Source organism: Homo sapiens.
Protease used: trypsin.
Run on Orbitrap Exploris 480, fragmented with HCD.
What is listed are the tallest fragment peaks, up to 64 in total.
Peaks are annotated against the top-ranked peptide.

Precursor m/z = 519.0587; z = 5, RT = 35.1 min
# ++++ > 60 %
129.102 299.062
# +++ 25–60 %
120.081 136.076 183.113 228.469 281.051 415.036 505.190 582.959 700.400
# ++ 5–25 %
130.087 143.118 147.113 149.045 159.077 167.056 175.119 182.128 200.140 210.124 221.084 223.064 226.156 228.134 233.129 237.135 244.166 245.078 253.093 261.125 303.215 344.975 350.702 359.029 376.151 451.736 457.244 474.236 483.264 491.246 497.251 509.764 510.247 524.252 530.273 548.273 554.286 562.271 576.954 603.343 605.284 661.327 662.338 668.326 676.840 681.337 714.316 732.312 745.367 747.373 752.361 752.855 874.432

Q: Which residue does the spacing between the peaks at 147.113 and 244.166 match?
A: Gap: 97.053 | Match: proline (P) | Residue mass: 97.053

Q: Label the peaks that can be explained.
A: 147.113: y1 | 244.166: y2 | 603.343: y6 | 700.400: y7 | 350.702: y7 2+ | 676.840: y12 2+ | 745.367: y13 2+ | 497.251: y13 3+ | 530.273: y14 3+ | 582.959: y16 3+ | 228.134: b2 | 732.312: b6 | 752.855: b13 2+ | 129.102: y1-H2O | 130.087: y1-NH3 | 226.156: y2-H2O | 668.326: y12-NH3 2+ | 210.124: b2-H2O | 714.316: b6-H2O | 200.140: a2 | 376.151: PYD internal | 505.190: PYDE internal | 136.076: immonium Y

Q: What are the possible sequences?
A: {"QVPYDEISAVHQHSYHPSGSKPK": "confident, 99%"}

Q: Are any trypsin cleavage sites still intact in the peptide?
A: The peptide contains none.